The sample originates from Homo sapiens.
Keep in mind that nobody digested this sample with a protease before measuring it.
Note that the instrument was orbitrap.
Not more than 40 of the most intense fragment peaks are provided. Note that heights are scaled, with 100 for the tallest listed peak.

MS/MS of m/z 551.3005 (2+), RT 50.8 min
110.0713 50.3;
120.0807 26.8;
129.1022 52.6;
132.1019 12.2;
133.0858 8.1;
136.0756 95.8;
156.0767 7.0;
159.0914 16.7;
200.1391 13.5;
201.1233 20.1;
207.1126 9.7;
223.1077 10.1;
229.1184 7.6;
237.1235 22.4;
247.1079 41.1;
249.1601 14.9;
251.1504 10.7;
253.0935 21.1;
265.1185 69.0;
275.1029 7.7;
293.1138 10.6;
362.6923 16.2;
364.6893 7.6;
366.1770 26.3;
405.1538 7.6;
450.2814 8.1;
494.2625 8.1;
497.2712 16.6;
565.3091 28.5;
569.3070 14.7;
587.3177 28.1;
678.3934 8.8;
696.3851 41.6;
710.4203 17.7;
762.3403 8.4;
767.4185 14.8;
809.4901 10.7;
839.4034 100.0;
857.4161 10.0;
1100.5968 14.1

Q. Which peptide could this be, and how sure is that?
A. EYAKIHDLL (confidence 99%)

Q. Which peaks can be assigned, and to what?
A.
  110.0713 imm H
  132.1019 y1
  136.0756 imm Y
  200.1391 internal-AK
  201.1233 internal-DL-CO
  229.1184 internal-DL
  251.1504 internal-IH
  253.0935 internal-HD
  265.1185 a2
  275.1029 b2-H2O
  293.1138 b2
  362.6923 b6-H2O++
  366.1770 internal-IHD
  450.2814 internal-AKIH
  497.2712 y4
  587.3177 b5-H2O
  809.4901 y7
  839.4034 b7-H2O
  857.4161 b7

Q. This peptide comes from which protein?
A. Zinc finger protein 318 (ZNF318, Q5VUA4), residues 588 to 596.